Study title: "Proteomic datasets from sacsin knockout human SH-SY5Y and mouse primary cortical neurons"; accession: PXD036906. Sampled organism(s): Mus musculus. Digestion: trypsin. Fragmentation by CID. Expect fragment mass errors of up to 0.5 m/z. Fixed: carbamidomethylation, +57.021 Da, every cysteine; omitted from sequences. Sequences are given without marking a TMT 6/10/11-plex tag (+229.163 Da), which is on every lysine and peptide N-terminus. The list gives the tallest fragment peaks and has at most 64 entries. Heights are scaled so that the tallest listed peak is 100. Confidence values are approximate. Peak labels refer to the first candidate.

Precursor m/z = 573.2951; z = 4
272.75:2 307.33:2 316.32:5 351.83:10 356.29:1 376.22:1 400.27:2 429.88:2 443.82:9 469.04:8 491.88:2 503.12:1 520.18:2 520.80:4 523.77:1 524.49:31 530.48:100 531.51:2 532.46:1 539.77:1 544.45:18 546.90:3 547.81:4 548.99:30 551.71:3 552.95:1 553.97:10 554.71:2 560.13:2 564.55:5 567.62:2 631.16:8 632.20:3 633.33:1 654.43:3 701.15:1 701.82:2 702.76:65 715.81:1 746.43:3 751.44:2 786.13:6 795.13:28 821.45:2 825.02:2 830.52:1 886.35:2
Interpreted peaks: y3 +PAK at 544.45, y8 2+ at 547.81, y11 3+ +PGR at 469.04, y13 2+ +PS at 795.13, y13 3+ at 530.48, y14 3+ +A at 553.97, b4 at 631.16, b5 2+ +A at 351.83, b7 2+ +PS at 443.82, b9 2+ +PG at 520.80, y13-H2O 2+ at 786.13, y13-H2O 3+ at 524.49, y11 2+ or b12-H2O 2+ at 702.76, parent-H3PO4 4+ at 548.99, b4 13C at 632.20
Match: ENSAAPSPGRPQSAS(+79.97)PAK (prob. 98%)
Modified residues: phosphorylation on S15
Monoisotopic mass: 2289.1520 Da
Intensity explained: 84%
Protein match: Paralemmin-1 (Palm, Q9Z0P4)
Residues: 110-127
Residues the ladder does not order: E1-A4, P6-S7, P8-G9, P11-S15, P16-K18